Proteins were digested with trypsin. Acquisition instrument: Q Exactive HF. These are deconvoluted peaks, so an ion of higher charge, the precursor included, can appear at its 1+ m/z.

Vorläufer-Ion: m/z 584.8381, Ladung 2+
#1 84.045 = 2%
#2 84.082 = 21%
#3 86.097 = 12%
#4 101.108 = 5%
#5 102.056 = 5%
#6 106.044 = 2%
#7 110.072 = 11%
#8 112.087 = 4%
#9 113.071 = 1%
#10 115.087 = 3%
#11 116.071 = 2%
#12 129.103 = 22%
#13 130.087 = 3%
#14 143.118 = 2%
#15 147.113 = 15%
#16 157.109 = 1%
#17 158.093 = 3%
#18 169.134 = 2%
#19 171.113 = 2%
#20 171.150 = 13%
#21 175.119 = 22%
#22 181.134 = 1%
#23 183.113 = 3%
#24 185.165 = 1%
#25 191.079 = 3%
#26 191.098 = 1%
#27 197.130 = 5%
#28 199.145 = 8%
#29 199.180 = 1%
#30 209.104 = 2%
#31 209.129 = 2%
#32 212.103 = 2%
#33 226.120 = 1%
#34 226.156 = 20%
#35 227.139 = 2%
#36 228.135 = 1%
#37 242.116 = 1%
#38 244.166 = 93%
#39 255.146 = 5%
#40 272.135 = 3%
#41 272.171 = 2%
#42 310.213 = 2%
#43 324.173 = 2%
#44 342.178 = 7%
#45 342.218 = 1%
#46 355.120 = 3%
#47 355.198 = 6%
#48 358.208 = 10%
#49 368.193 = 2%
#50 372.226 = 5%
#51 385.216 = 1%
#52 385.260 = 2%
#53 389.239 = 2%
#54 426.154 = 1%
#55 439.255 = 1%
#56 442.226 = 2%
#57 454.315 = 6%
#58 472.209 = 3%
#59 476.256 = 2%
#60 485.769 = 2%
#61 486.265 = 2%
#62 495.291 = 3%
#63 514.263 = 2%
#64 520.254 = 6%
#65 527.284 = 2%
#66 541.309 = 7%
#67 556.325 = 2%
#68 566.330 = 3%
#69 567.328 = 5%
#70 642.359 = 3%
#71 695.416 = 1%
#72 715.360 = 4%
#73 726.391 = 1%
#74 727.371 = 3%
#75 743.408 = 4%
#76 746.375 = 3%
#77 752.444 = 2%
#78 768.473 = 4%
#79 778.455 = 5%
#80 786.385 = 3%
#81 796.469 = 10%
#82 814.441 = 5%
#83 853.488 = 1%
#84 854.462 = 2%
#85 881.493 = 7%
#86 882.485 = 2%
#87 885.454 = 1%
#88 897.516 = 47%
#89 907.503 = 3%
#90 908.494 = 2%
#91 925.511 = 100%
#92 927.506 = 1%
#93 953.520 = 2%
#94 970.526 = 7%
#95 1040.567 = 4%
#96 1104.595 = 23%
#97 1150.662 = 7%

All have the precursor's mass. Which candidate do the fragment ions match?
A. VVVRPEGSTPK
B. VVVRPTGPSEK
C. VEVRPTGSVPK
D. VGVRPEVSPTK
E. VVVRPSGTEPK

E, sequence VVVRPSGTEPK. Matching b and y ions: 8 for A, 6 for B, 3 for C, 1 for D and 10 for E.

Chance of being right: 99%
What each peak is: y1 at 147.113, y2 at 244.166, y7 at 715.360, y9 at 970.526, y9²⁺ at 485.769, b2 at 199.145, b4 at 454.315, b7 at 695.416, b8 at 796.469, b9 at 925.511, y1-H2O at 129.103, y1-NH3 at 130.087, y2-H2O at 226.156, y2-NH3 at 227.139, y3-H2O at 355.198, b2-H2O at 181.134, b8-H2O at 778.455, b9-H2O at 907.503, b9-NH3 at 908.494, a2 at 171.150, a8 at 768.473, a9 at 897.516, immonium E-H2O at 84.045, immonium K-NH3 at 84.082, immonium K at 101.108, immonium E at 102.056, immonium R-NH3 at 112.087